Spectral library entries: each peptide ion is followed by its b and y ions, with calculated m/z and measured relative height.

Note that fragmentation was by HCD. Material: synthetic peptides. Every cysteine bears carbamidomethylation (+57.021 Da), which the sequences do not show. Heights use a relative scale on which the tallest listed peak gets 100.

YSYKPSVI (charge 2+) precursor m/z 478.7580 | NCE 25
(132.102,100) [y1+] (231.170,11) [y2+]
(251.103,57) [b2+] (318.202,1) [y3+]
(353.710,2) [y6++] (363.676,2) [b6++]
(413.211,6) [b7++] (414.166,3) [b3+]
(415.255,64) [y4+] (542.261,6) [b4+]
(543.350,21) [y5+] (639.314,1) [b5+]
(706.413,92) [y6+] (726.346,31) [b6+]
(793.445,88) [y7+] (825.414,96) [b7+]

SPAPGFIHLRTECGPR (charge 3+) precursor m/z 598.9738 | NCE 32
(175.119,1) [y1+] (185.092,20) [b2+]
(256.129,10) [b3+] (272.172,1) [y2+]
(329.193,1) [y3+] (353.182,1) [b4+]
(438.211,1) [y7++] (489.224,2) [y4+]
(494.753,1) [y8++] (563.283,4) [y9++]
(618.266,1) [y5+] (619.825,4) [y10++]
(693.359,4) [y11++] (719.314,1) [y6+]
(721.870,17) [y12++] (762.375,4) [b14++]
(770.396,100) [y13++] (805.915,30) [y14++]
(810.901,1) [b15++] (854.441,2) [y15++]

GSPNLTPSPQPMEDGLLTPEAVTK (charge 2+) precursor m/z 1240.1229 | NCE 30
(147.113,4) [y1+] (248.160,20) [y2+]
(347.229,6) [y3+] (356.156,5) [b4+]
(418.266,17) [y4+] (469.241,28) [b5+]
(570.288,59) [b6+] (644.361,100) [y6+]
(745.409,32) [y7+] (750.884,21) [y14++]
(858.493,20) [y8+] (863.440,30) [y16++]
(955.482,31) [y18++] (979.484,6) [b10+]
(1006.006,19) [y19++] (1028.599,39) [y10+]
(1143.626,8) [y11+] (1272.668,7) [y12+]
(1500.761,47) [y14+] (1725.873,9) [y16+]
(1909.958,17) [y18+]

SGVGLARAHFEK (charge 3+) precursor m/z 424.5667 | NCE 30
(145.061,9) [b2+] (147.113,30) [y1+]
(244.129,3) [b3+] (276.155,4) [y2+]
(301.151,2) [b4+] (423.224,5) [y3+]
(429.733,6) [y7++] (486.275,8) [y8++]
(514.785,100) [y9++] (563.294,3) [b11++]
(564.320,39) [y10++] (592.830,32) [y11++]
(858.458,3) [y7+] (1028.564,2) [y9+]

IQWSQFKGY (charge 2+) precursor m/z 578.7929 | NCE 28
(182.081,6) [y1+] (239.103,11) [y2+]
(242.150,100) [b2+] (321.666,1) [y5++]
(365.182,2) [y6++] (367.198,19) [y3+]
(428.229,6) [b3+] (458.222,4) [y7++]
(459.745,1) [b7++] (488.256,1) [b8++]
(514.266,14) [y4+] (515.261,4) [b4+]
(522.251,8) [y8++] (642.325,5) [y5+]
(643.320,2) [b5+] (729.357,19) [y6+]
(790.388,2) [b6+] (915.436,61) [y7+]
(918.483,1) [b7+] (975.505,1) [b8+]
(1043.495,5) [y8+]

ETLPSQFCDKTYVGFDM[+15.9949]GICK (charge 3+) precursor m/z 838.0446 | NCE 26
(147.113,2) [y1+] (231.098,10) [b2+]
(307.143,6) [y2+] (472.204,1) [y8++]
(477.249,2) [y4+] (521.738,3) [y9++]
(624.284,7) [y5+] (656.325,1) [b6+]
(717.841,2) [y12++] (739.311,5) [y6+]
(785.366,2) [b13++] (855.370,7) [y14++]
(886.380,6) [y7+] (928.904,12) [y15++]
(943.401,30) [y8+] (992.934,6) [y16++]
(1036.450,11) [y17++] (1042.470,14) [y9+]
(1084.976,100) [y18++] (1141.518,10) [y19++]
(1205.533,4) [y10+] (1206.546,2) [b10+]
(1306.581,4) [y11+]